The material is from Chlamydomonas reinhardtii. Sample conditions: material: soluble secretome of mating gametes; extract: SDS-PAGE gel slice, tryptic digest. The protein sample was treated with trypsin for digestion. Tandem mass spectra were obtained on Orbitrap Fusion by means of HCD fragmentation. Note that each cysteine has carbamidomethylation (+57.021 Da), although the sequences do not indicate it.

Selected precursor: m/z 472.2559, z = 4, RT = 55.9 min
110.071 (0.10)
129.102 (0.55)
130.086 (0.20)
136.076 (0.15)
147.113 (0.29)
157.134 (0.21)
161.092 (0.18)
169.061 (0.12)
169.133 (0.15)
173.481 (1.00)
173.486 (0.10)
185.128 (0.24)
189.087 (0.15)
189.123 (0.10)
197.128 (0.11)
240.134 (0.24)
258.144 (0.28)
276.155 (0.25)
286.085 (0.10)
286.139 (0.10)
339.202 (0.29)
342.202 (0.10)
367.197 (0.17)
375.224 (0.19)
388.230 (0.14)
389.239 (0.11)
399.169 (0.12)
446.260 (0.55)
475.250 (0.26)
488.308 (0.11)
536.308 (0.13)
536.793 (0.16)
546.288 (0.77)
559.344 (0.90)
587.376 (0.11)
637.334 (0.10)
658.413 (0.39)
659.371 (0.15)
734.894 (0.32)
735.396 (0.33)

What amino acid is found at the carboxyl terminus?
Lysine, i.e. K.

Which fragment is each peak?
110.071 [imm(H)], 129.102 [y1-H2O], 130.086 [y1-NH3], 147.113 [y1], 161.092 [a2], 189.087 [b2], 258.144 [b5 2+], 276.155 [y2], 389.239 [y3], 536.308 [y4], 536.793 [y9 2+], 734.894 [y13 2+], 735.396 [y13 2+ iso1]

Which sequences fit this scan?
1. TSTKPVAETAQHVFIEK, almost certain, 99%

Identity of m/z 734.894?
For m/z 734.894, the assignment is y13 2+: the last 13 residues (PVAETAQHVFIEK), charge 2+.